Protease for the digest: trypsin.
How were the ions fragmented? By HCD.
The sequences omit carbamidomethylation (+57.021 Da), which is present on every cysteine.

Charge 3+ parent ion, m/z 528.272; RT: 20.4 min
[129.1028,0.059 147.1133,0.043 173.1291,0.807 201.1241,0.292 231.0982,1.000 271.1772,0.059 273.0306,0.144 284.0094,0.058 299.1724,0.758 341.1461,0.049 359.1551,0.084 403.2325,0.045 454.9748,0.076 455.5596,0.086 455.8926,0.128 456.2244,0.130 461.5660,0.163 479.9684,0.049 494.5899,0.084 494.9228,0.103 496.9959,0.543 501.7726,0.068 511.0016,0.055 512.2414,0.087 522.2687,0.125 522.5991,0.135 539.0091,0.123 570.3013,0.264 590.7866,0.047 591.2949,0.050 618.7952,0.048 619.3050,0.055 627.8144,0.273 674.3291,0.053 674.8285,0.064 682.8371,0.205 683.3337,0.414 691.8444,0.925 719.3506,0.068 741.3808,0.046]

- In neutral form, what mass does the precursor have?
  1581.794 Da, calculated as (m/z − 1.00728) × 3.

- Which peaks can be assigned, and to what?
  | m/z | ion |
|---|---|
| 147.1133 | y1 +K |
| 403.2325 | y3 +QQ |
| 501.7726 | y8(2+) |
| 570.3013 | y9(2+) +H |
| 627.8144 | y10(2+) +D |
| 691.8444 | y11(2+) +Q |
| 461.5660 | y11(3+) |
| 741.3808 | y12(2+) +V |
| 494.5899 | y12(3+) |
| 201.1241 | b2 +TV |
| 590.7866 | b10(2+) |
| 129.1028 | y1-18 |
| 619.3050 | y10-17(2+) |
| 682.8371 | y11-18(2+) |
| 683.3337 | y11-17(2+) |
| 173.1291 | a2 |
| 522.2687 | precursor-18(3+) |
| 522.5991 | precursor-17(3+) |
| 494.9228 | y12(3+)+i |

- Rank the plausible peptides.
  TVQDHSQIRDQQK (99%)